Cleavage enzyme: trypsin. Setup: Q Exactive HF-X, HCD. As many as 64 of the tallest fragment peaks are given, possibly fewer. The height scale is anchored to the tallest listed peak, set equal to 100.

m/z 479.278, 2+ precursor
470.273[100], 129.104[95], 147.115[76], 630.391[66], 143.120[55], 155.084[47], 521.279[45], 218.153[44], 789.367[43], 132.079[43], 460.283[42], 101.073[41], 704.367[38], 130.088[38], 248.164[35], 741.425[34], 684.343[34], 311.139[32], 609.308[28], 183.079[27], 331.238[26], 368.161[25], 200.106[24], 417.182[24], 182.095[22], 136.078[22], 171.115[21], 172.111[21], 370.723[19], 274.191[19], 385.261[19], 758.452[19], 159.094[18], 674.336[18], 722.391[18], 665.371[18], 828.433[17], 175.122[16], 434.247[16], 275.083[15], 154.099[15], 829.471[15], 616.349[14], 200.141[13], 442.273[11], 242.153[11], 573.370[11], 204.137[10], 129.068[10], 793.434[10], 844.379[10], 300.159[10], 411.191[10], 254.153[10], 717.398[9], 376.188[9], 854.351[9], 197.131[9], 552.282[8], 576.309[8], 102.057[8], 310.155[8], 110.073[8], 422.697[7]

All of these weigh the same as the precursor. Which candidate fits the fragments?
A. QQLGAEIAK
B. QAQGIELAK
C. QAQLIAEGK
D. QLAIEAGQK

B
Tally of matched b and y ions: 5 for A, 8 for B, 6 for C and 3 for D.

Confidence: 0.99
Annotated peaks: 147.115 is y(1), 218.153 is y(2), 331.238 is y(3), 460.283 is y(4), 573.370 is y(5), 630.391 is y(6), 758.452 is y(7), 200.106 is b(2), 129.104 is y(1)-H2O, 130.088 is y(1)-NH3, 200.141 is y(2)-H2O, 442.273 is y(4)-H2O, 741.425 is y(7)-NH3, 370.723 is y(7)-H2O 2+, 182.095 is b(2)-H2O, 183.079 is b(2)-NH3, 310.155 is b(3)-H2O, 311.139 is b(3)-NH3, 368.161 is b(4)-NH3, 609.308 is b(6)-H2O, 722.391 is b(7)-H2O, 793.434 is b(8)-H2O, 101.073 is a(1), 172.111 is a(2), 470.273 is precursor-H2O 2+, 143.120 is internal GI-CO, 171.115 is internal GI, 300.159 is internal GIE, 102.057 is immonium E
Likely interfering peptide: NC[Carbamidomethyl]YSWTK (2+, m/z 479.71): 248.164 is y(2), 275.083 is b(2), 434.247 is y(3), 521.279 is y(4), 684.343 is y(5), 844.379 is y(6)